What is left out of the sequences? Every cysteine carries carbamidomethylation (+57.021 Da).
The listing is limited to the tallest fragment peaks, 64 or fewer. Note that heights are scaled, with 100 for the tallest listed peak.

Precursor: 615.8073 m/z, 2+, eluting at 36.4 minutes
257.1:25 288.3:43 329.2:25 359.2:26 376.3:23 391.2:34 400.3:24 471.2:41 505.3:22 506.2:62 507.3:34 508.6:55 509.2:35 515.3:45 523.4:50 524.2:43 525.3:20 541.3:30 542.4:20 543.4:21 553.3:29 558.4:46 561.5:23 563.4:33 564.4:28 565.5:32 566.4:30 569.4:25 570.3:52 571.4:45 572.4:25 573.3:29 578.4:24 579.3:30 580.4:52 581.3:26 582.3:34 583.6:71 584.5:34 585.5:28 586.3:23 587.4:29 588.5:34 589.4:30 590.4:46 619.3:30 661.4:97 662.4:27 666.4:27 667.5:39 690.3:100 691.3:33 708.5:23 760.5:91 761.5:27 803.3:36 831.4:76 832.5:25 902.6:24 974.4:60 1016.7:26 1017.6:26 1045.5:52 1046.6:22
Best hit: NAAGNLALDSER
Probability correct: 0.99
Modifications: none; Elemental formula: C49H83N17O20; Precursor mass error: +0.0 ppm; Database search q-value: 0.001; Organism: Trypanosoma cruzi; Neutral mass: 1229.600 Da
Interpreted peaks: b3 257.1 | y3 391.2 | a5 400.3 | y4 506.2 | y10(2+) 523.4 | b6 541.3 | y5 619.3 | y6 690.3 | y6 isotope 691.3 | y7 803.3 | y9 974.4 | y10 1045.5 | y10 isotope 1046.6

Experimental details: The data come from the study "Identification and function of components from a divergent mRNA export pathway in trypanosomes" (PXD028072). The material is from Trypanosoma cruzi Dm28c. Recorded for this sample: strain: Dm28c; genotype: wild type. The digest was prepared with trypsin. The measurements were made on LTQ Orbitrap XL ETD. Expect fragment mass errors of up to 0.5 m/z.